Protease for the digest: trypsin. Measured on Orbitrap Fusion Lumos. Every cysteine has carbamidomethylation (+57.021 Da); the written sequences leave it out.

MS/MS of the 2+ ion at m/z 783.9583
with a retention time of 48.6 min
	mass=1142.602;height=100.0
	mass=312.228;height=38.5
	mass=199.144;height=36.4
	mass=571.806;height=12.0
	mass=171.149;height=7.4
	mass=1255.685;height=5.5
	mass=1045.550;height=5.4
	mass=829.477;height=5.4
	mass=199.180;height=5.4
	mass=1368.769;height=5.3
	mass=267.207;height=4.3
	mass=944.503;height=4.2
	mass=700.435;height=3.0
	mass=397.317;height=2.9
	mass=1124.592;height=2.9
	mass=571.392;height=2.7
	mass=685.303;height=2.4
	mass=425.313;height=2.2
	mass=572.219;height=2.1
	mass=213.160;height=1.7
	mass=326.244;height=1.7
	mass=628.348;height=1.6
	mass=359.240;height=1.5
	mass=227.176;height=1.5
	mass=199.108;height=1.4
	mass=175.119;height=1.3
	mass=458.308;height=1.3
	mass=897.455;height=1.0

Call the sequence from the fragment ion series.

Precursor m/z = 783.9583, charge = 2+, neutral mass = 1565.902 Da.

The y series goes from the C-terminus, and its starting value is water plus a proton (19.018):
y1 175.119: +156.101 = R
y3 359.240: +184.121 = a gap (could be A + L/I, in either order)
y4 458.308: +99.068 = V
y5 571.392: +113.084 = L/I
y6 700.435: +129.043 = E
y7 829.477: +129.042 = E
y8 944.503: +115.026 = D
y9 1045.550: +101.047 = T
y10 1142.602: +97.052 = P
y11 1255.685: +113.083 = L/I
y12 1368.769: +113.084 = L/I
Delta mass, final y ion to intact peptide (MH+): 198.14 = perhaps V + V

b series, read from the N-terminus, beginning at a proton (1.007):
b2 199.144: +198.137 = perhaps V + V
b3 312.228: +113.084 = L/I
b4 425.313: +113.085 = L/I

Sequence with mass gaps: <198.137>LLPTDEELV<184.121>R. I and L are not distinguished.

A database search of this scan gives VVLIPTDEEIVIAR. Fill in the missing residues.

198.137 Da is VV, whose residues add up to 198.137.
184.121 Da is IA, whose residues add up to 184.121.
Total: 1565.903 Da calculated, 1565.902 Da from the precursor.

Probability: 99%
Fragment matches: {"y1+": 175.119, "y3+": 359.240, "y4+": 458.308, "y5+": 571.392, "y6+": 700.435, "y7+": 829.477, "y8+": 944.503, "y9+": 1045.550, "y10+": 1142.602, "y10++": 571.806, "y11+": 1255.685, "y11++": 628.348, "y12+": 1368.769, "b2+": 199.144, "b3+": 312.228, "b4+": 425.313, "y10-H2O+": 1124.592, "a2+": 171.149, "a4+": 397.317, "int PT": 199.108, "int LI-CO": 199.180, "int VL": 213.160, "int LI": 227.176, "int VLI": 326.244, "int PTDEE": 572.219, "int PTDEEI": 685.303}